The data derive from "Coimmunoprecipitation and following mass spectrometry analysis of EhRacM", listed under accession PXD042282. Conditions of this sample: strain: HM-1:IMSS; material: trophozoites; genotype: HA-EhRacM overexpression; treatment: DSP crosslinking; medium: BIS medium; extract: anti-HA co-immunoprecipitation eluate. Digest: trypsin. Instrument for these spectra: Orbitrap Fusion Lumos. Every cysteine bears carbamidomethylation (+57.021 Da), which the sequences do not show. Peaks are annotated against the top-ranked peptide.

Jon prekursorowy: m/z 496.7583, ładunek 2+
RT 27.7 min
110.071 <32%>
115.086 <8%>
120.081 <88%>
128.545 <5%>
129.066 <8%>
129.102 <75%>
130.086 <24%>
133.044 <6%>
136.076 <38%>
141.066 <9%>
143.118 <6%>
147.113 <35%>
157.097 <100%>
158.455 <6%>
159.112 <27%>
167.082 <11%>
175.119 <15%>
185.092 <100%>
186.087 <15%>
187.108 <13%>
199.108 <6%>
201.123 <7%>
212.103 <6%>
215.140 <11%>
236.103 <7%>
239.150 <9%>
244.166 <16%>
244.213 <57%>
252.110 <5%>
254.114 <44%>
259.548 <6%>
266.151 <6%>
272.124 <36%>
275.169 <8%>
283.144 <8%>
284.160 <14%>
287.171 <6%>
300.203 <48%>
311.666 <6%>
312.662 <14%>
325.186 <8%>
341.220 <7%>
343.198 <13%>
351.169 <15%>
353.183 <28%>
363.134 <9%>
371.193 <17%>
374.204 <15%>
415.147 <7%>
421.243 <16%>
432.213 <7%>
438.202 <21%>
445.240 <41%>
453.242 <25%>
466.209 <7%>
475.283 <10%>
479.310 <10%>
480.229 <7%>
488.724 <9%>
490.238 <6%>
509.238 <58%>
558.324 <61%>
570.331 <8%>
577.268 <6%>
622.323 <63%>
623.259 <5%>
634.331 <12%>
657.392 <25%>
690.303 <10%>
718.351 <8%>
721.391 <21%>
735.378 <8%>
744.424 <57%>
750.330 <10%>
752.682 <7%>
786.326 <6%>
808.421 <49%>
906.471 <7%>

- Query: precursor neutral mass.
  991.502 Da; that is (m/z − 1.00728) times 2.

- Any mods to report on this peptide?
  Yes, modified as follows: oxidation on M9.

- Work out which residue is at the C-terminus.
  It is lysine (K).

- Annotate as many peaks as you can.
  - 147.113: y1
- 351.169: y3
- 438.202: y4
- 509.238: y5
- 622.323: y6
- 311.666: y6++
- 721.391: y7
- 808.421: y8
- 453.242: y9++
- 185.092: b2
- 272.124: b3
- 371.193: b4
- 129.102: y1-H2O
- 130.086: y1-NH3
- 287.171: y3-CH4SO
- 374.204: y4-CH4SO
- 445.240: y5-CH4SO
- 558.324: y6-CH4SO
- 657.392: y7-CH4SO
- 744.424: y8-CH4SO
- 421.243: y9-CH4SO++
- 167.082: b2-H2O
- 254.114: b3-H2O
- 353.183: b4-H2O
- 157.097: a2
- 343.198: a4
- 266.151: internal PSV-H2O
- 284.160: internal PSV
- 363.134: internal ASGM(+15.99)

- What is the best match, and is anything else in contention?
  SPSVIASGM(+15.99)K, probability 99%

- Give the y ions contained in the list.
  y1, y3, y4, y5, y6, y7, y8 and y9.

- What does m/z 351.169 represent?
  m/z 351.169, ion y3, the last 3 residues (GMK), charge 1+.

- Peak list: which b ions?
  b2, b3 and b4.